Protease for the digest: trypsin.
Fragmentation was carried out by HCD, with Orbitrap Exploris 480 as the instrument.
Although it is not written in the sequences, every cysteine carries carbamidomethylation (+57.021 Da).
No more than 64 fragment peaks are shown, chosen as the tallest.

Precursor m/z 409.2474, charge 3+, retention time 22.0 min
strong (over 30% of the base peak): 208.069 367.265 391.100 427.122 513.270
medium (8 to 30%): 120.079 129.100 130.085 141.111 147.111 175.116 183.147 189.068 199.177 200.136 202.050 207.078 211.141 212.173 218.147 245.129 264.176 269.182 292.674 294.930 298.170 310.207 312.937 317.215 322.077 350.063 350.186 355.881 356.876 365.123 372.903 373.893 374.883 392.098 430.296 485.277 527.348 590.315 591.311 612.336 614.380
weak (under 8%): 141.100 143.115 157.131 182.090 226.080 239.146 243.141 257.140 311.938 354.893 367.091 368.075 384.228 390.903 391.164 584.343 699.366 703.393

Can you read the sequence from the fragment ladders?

Precursor m/z 409.2474, charge 3+, neutral mass 1224.720 Da.

With water plus a proton (19.018) as the starting point, the y ladder from the C-terminus reads:
y1 147.111: +128.093 = K
y2 218.147: +71.036 = A
y3 317.215: +99.068 = V
y4 430.296: +113.081 = L/I
y5 527.348: +97.052 = P
y6 614.380: +87.032 = S
Step from the final y ion to the whole peptide (MH+): 611.35 = a gap (residues unknown)

Reading the b ions from the N-terminus, with a proton (1.007) as the start:
b ion 384.228: +383.221 = a gap (residues unknown)
b ion 513.270: +129.042 = E
b ion 612.336: +99.066 = V
b ion 699.366: +87.030 = S

Result: {383.221}EVSPLVAK, incomplete where a mass is shown. L = Leu or Ile.

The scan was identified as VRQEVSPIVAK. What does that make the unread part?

383.221 = VRQ (calculated 383.228)
Whole peptide: calculated 1224.719 Da, measured 1224.720.

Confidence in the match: 0.99
Ion assignments: 147.11 (y1); 218.15 (y2); 317.22 (y3); 430.30 (y4); 527.35 (y5); 264.18 (y5^2); 614.38 (y6); 384.23 (b3); 513.27 (b4); 257.14 (b4^2); 612.34 (b5); 699.37 (b6); 350.19 (b6^2); 129.10 (y1-18); 130.09 (y1-17); 200.14 (y2-18); 239.15 (b2-17); 120.08 (b2-17^2); 485.28 (a4); 584.34 (a5); 298.17 (internal-SPI); 310.21 (internal-PIV)